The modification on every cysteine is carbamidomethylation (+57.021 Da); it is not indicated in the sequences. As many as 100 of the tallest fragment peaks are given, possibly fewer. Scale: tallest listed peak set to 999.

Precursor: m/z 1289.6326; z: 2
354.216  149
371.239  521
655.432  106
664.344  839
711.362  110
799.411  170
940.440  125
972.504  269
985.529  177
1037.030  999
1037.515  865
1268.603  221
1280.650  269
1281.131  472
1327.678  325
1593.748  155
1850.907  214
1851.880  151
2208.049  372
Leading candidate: LNYDEVAAFLDRGEVSAPMEPVR
Certainty: 90%
Mods: none; Formula: C113H176N30O37S; Calculated mass: 2577.2533 Da; Precursor error: -1.0 ppm; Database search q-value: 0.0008; Order not fixed by the main ion series: L1-D4, V6-D11, R12-E14, V15-S16, P18-E20, P21-R23
Peaks accounted for: 354.216 (y3-NH3), 371.239 (y3), 664.344 (y12++), 711.362 (y6-NH3), 799.411 (y7), 972.504 (y18++), 985.529 (y9), 1037.030 (y19++), 1280.650 (prec-H2O++), 1281.131 (prec-NH3++), 1327.678 (y12), 1593.748 (b14), 1850.907 (b17), 2208.049 (b20)

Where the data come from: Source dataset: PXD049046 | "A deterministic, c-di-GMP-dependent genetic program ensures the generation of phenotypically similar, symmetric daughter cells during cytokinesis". Sample from Myxococcus xanthus. Sample conditions: material: cells; treatment: biotin 100 µM and cephalexin 35 µg/ml; time: 4 h; medium: 1% CTT liquid medium; extract: streptavidin enrichment of biotinylated proteins, on-bead tryptic digest. The sample was digested using trypsin. Instrument: Orbitrap Exploris 480; fragmentation: HCD.